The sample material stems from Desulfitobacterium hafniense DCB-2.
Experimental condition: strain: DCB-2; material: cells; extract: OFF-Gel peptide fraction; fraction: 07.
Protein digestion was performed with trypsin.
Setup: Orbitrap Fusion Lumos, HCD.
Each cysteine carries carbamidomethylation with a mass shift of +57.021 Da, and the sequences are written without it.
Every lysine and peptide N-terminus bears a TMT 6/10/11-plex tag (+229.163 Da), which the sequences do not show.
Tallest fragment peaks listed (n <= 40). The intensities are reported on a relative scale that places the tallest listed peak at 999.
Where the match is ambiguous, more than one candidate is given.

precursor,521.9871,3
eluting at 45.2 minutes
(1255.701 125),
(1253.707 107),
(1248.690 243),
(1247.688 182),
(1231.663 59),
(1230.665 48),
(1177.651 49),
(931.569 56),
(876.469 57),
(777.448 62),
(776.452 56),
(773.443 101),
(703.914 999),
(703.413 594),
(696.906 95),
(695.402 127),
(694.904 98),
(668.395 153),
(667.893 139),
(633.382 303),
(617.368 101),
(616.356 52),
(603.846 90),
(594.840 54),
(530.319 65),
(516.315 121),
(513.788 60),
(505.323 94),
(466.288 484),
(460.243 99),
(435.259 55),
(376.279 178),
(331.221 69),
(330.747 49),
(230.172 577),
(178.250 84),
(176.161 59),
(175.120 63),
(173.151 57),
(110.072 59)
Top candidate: TKQDQEK
Probability: 99%
Mods: only the fixed ones
Chemical formula: C59[13C]12H121N14[15N]3O21
Monoisotopic mass: 1562.9237 Da
Precursor error: +10.1 ppm
Cleavages seen: 5 of 6
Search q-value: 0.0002
Organism: Desulfitobacterium hafniense
Order taken from the database: Q3-D4
Explained peaks: 230.172 is cleaved tag | 331.221 is b1 | 376.279 is y1 | 466.288 is b4++ | 505.323 is y2 | 516.315 is precursor-NH3+++ | 530.319 is b5++ | 594.840 is b6++ | 616.356 is y3-NH3 | 617.368 is y6++ | 633.382 is y3 | 876.469 is y5 | 931.569 is b4